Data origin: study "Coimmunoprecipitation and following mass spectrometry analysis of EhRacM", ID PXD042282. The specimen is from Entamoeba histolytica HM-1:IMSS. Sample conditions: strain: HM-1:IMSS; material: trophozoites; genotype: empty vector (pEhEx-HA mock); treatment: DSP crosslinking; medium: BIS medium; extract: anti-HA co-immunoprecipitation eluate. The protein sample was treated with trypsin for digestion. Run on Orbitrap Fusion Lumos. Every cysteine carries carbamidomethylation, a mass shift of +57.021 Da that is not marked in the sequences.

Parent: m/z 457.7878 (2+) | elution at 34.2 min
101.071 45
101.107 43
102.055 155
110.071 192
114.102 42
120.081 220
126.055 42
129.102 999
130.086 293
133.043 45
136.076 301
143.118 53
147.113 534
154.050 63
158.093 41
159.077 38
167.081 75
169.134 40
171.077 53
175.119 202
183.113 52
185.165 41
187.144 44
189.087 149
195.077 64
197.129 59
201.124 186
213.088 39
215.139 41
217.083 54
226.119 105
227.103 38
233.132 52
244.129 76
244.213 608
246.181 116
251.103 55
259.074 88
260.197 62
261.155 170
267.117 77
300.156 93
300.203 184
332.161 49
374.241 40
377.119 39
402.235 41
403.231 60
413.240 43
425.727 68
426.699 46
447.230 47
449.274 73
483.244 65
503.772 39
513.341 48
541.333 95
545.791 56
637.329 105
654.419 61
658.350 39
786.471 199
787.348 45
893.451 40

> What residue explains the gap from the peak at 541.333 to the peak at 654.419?
The observed gap, 113.086, agrees with the residue mass of leucine or isoleucine (L/I), 113.084.

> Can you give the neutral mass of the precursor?
Multiplying (m/z − 1.00728) by 2 gives a neutral mass of 913.561 Da.

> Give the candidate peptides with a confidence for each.
KGELLLNK
Conf.: secure

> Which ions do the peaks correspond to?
{"101.107": "a1", "102.055": "immonium E", "129.102": "y1-H2O", "130.086": "y1-NH3", "147.113": "y1", "244.129": "y2-NH3", "261.155": "y2", "300.156": "internal-GEL", "374.241": "y3", "413.240": "internal-GELL", "449.274": "precursor-NH3++", "513.341": "a5", "541.333": "b5", "654.419": "b6", "786.471": "y7"}

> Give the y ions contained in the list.
y1, y2, y3 and y7.

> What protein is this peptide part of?
Nucleolar GTP-binding protein 1 (EHI_174940, C4LZL9), residues 352 to 359.